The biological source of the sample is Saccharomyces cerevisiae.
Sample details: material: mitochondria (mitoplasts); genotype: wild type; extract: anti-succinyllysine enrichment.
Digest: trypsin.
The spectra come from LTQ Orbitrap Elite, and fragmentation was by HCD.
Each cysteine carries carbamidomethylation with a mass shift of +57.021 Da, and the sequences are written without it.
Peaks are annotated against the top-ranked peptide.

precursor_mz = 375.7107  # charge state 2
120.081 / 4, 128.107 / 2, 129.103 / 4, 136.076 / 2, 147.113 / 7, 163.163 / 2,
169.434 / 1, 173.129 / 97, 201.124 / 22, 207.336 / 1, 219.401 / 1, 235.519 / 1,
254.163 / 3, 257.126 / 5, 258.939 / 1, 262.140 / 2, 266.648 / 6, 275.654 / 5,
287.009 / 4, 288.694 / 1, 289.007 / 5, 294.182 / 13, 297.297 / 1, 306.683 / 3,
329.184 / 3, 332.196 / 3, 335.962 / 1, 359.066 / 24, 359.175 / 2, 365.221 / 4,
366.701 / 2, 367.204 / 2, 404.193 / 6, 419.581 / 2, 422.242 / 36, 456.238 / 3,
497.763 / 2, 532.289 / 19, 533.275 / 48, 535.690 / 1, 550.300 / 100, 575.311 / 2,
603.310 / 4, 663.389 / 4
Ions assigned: 147.113 [y(1)+] | 294.182 [y(2)+] | 365.221 [y(3)+] | 422.242 [y(4)+] | 550.300 [y(5)+] | 275.654 [y(5)++] | 663.389 [y(6)+] | 332.196 [y(6)++] | 201.124 [b(2)+] | 329.184 [b(3)+] | 129.103 [y(1)-H2O+] | 533.275 [y(5)-NH3+] | 173.129 [a(2)+] | 257.126 [QGA internal] | 404.193 [QGAF internal] | 120.081 [immonium F]
Candidate: SIQGAFK, very high, 99%
Chemical formula: C34H55N9O10
Theoretical neutral mass: 749.4072 Da
Precursor error: -0.5 ppm
Explained intensity: 78%
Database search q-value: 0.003
Neutral mass: 749.407 Da